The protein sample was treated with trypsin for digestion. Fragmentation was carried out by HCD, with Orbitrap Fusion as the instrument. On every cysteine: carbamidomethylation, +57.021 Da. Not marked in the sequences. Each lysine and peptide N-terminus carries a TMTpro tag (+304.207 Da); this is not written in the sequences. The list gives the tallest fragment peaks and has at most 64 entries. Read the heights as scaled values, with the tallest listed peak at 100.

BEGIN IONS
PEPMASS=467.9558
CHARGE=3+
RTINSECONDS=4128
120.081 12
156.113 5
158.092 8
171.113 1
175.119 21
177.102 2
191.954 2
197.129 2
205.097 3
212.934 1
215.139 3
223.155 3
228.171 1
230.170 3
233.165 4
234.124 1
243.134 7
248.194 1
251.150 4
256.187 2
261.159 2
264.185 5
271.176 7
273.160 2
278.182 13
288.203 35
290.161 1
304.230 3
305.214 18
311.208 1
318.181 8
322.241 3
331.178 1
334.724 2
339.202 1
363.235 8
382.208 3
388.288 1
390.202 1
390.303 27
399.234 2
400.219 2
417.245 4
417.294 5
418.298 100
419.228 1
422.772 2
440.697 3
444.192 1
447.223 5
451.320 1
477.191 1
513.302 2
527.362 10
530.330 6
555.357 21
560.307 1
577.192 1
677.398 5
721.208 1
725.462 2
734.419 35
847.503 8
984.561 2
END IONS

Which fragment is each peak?
175.119 -> y1 +R | 288.203 -> y2 +I | 417.245 -> y3 +E | 530.330 -> y4 +I | 677.398 -> y5 +F | 339.202 -> y5++ | 734.419 -> y6 +G | 847.503 -> y7 +L | 984.561 -> y8 +H | 418.298 -> b1 +L | 555.357 -> b2 +H | 278.182 -> b2++ | 334.724 -> b3++ +L | 725.462 -> b4 +G | 363.235 -> b4++ | 158.092 -> y1-NH3 | 271.176 -> y2-NH3 | 399.234 -> y3-H2O | 400.219 -> y3-NH3 | 513.302 -> y4-NH3 | 390.303 -> a1 | 527.362 -> a2 | 171.113 -> int LG | 177.102 -> int GF-CO | 205.097 -> int GF | 215.139 -> int IE-CO | 223.155 -> int HL-CO | 233.165 -> int FI-CO | 243.134 -> int IE | 251.150 -> int HL | 261.159 -> int FI | 318.181 -> int LGF | 390.202 -> int FIE | 447.223 -> int GFIE | 120.081 -> imm. F | 305.214 -> whole tag

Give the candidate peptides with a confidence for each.
* LHLGFIEIR, probability 99%